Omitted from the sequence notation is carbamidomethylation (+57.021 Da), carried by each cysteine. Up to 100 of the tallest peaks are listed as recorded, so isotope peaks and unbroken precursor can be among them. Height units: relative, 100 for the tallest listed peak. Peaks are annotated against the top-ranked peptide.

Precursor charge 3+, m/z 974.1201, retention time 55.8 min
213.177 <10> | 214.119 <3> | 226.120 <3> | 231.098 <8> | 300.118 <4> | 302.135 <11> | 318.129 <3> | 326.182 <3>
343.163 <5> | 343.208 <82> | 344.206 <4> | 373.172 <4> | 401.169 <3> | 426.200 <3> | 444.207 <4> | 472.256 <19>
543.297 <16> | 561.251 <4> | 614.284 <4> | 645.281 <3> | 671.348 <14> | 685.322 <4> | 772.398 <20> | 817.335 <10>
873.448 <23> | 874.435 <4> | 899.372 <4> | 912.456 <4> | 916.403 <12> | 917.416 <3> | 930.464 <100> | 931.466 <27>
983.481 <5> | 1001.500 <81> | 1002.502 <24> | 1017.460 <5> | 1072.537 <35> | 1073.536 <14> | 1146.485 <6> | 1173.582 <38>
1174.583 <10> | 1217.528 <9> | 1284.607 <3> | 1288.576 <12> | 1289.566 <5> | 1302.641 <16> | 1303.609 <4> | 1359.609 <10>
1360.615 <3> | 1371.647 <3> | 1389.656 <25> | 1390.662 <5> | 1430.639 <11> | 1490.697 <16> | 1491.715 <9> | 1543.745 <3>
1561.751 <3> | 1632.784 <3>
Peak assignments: y9 at 930.464, y3 at 343.208, y10 at 1001.500, y12 at 1173.582, y11 at 1072.537, y9 M+1 at 931.466, y14 at 1389.656, y10 M+1 at 1002.502, y8 at 873.448, y7 at 772.398, y4 at 472.256, y15 at 1490.697, y5 at 543.297, y13 at 1302.641, y6 at 671.348, y11 M+1 at 1073.536, b8 at 916.403, b12 at 1288.576, TEA internal at 302.135, b14 at 1430.639, b13 at 1359.609, y12 M+1 at 1174.583, b7 at 817.335, b11 at 1217.528, TE internal at 231.098, b10 at 1146.485, y14 M+1 at 1390.662, b9 at 1017.460, y10-H2O at 983.481, NEV internal at 343.163, y9-H2O at 912.456, b8-NH3 at 899.372, TSE-H2O internal at 300.118, NEVT internal at 444.207, TEAA internal at 373.172, AAA internal at 214.119, y14-H2O at 1371.647, y3-NH3 at 326.182, b13 M+1 at 1360.615, y16 at 1561.751, QAEP internal at 426.200, TSE internal at 318.129, y17 at 1632.784, y13-H2O at 1284.607, y16-H2O at 1543.745
Peptide call: SDNKENEVTEAAAATSETAAGTTQAEPAR
Chance of being right: 0.99
Modified residues: none
Formula: C116H190N36O52
Precursor error: +1.9 ppm
Share of listed intensity explained: 92%
Protein match: Small ribosomal subunit protein uS5 (rpsE, A0A4Y4B1K9)
Measured neutral mass: 2919.338 Da
Order not shown by the fragments: S1-E7, P27-R29

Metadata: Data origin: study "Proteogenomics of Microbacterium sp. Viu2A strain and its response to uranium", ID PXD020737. Taxon: Microbacterium sp. Sample conditions: strain: Viu2A. enzyme=trypsin. Which instrument? Q Exactive HF.